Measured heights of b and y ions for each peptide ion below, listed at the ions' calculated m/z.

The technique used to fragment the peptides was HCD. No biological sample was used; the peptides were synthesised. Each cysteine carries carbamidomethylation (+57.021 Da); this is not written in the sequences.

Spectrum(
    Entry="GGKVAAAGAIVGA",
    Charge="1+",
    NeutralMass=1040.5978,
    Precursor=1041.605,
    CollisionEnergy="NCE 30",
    mz=[243.145, 342.214, 413.251, 484.288, 555.325, 612.346, 683.383, 796.468, 895.536, 952.557],
    rel=[7, 18, 29, 53, 58, 26, 81, 100, 59, 13],
    assignment=["b3", "b4", "b5", "b6", "b7", "b8", "b9", "b10", "b11", "b12"]
)

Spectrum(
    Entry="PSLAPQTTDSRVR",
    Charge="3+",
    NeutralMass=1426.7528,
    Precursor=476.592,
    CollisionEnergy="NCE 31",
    mz=[175.119, 185.092, 259.164, 274.187, 298.176, 367.201, 369.213, 417.725, 481.754, 517.320, 530.281, 565.799, 622.341, 665.857, 733.395, 834.443, 1059.554],
    rel=[8, 18, 10, 1, 11, 1, 6, 2, 3, 7, 94, 47, 53, 100, 1, 2, 1],
    assignment=["y1", "b2", "y4^2", "y2", "b3", "y6^2", "b4", "y7^2", "y8^2", "y4", "y9^2", "y10^2", "y11^2", "y12^2", "y6", "y7", "y9"]
)

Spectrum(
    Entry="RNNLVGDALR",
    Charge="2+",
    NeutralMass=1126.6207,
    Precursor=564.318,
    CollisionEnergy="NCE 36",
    mz=[175.119, 271.151, 288.203, 299.177, 359.240, 385.194, 385.201, 474.267, 498.278, 531.289, 597.347, 630.357, 654.368, 743.441, 769.395, 840.432, 857.484, 953.516, 971.527],
    rel=[72, 2, 2, 3, 87, 10, 10, 2, 11, 17, 11, 13, 5, 8, 100, 35, 9, 18, 25],
    assignment=["y1", "b2", "y2", "b5^2", "y3", "b3", "b7^2", "y4", "b4", "y5", "b5", "y6", "b6", "y7", "b7", "b8", "y8", "b9", "y9"]
)

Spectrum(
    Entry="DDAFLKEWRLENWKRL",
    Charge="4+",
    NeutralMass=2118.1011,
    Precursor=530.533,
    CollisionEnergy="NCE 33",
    mz=[132.102, 208.653, 231.061, 288.203, 301.692, 302.098, 358.714, 372.221, 416.298, 423.235, 434.247, 449.167, 477.261, 479.777, 519.960, 557.654, 557.828, 562.251, 602.377, 606.677, 630.356, 650.867, 668.699, 702.351, 715.389, 759.373, 779.436, 819.388, 835.978, 845.463, 909.512, 958.547],
    rel=[8, 1, 100, 8, 6, 36, 7, 1, 15, 2, 56, 7, 9, 1, 58, 69, 4, 2, 4, 81, 80, 32, 19, 3, 55, 2, 51, 2, 23, 1, 2, 1],
    assignment=["y1", "y3^2", "b2", "y2", "y4^2", "b3", "y5^2", "y8^3", "y3", "y6^2", "y9^3", "b4", "y10^3", "y7^2", "y11^3", "y12^3", "y8^2", "b5", "y4", "y13^3", "y14^3", "y9^2", "y15^3", "b11^2", "y10^2", "b12^2", "y11^2", "b7", "y12^2", "y6", "y13^2", "y7"]
)

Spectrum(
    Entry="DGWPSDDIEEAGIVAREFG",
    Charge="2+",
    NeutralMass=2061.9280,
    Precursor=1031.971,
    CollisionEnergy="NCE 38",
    mz=[508.251, 579.289, 678.357, 791.441, 848.462, 919.500, 1048.542, 1177.585, 1290.669, 1405.696, 1520.723, 1607.755, 1704.807],
    rel=[16, 49, 50, 20, 88, 100, 70, 100, 59, 53, 26, 32, 47],
    assignment=["y4", "y5", "y6", "y7", "y8", "y9", "y10", "y11", "y12", "y13", "y14", "y15", "y16"]
)

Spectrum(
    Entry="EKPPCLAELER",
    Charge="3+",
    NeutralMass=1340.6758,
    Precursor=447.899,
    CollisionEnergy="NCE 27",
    mz=[175.119, 209.126, 258.145, 273.648, 304.162, 306.644, 309.166, 355.198, 363.186, 365.708, 417.246, 445.724, 494.250, 519.768, 542.776, 546.288, 584.289, 606.824, 612.281, 617.325, 725.365, 730.409, 796.402, 890.440, 925.445, 987.493],
    rel=[17, 2, 1, 1, 14, 1, 4, 1, 1, 1, 50, 1, 7, 1, 39, 100, 1, 3, 9, 91, 4, 23, 2, 2, 1, 2],
    assignment=["y1", "y3^2", "b2", "y4^2", "y2", "b5^2", "y5^2", "b3", "b6^2", "y6^2", "y3", "y7^2", "y8^2", "b9^2", "y9^2", "y4", "b10^2", "y10^2", "b5", "y5", "b6", "y6", "b7", "y7", "b8", "y8"]
)

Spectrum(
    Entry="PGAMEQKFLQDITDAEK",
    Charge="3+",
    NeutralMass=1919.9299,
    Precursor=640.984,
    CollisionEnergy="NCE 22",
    mz=[147.113, 155.081, 226.119, 347.193, 445.215, 460.222, 486.202, 501.758, 563.267, 565.787, 590.298, 623.300, 654.346, 676.351, 718.375, 782.896, 787.880, 791.378, 848.417, 883.935, 912.446, 919.437],
    rel=[52, 40, 45, 36, 21, 19, 28, 36, 32, 39, 24, 100, 26, 25, 35, 23, 31, 50, 60, 60, 94, 57],
    assignment=["y1", "b2", "b3", "y3", "b8^2", "y8^2", "b5", "b9^2", "y5", "b10^2", "y10^2", "b11^2", "y11^2", "y6", "y12^2", "y13^2", "b14^2", "y7", "y14^2", "y15^2", "y16^2", "y8"]
)

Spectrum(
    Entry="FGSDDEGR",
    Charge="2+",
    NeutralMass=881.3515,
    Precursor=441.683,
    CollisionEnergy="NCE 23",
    mz=[205.097, 407.156, 476.210, 591.237, 678.269, 735.290],
    rel=[50, 12, 15, 27, 86, 100],
    assignment=["b2", "b4", "y4", "y5", "y6", "y7"]
)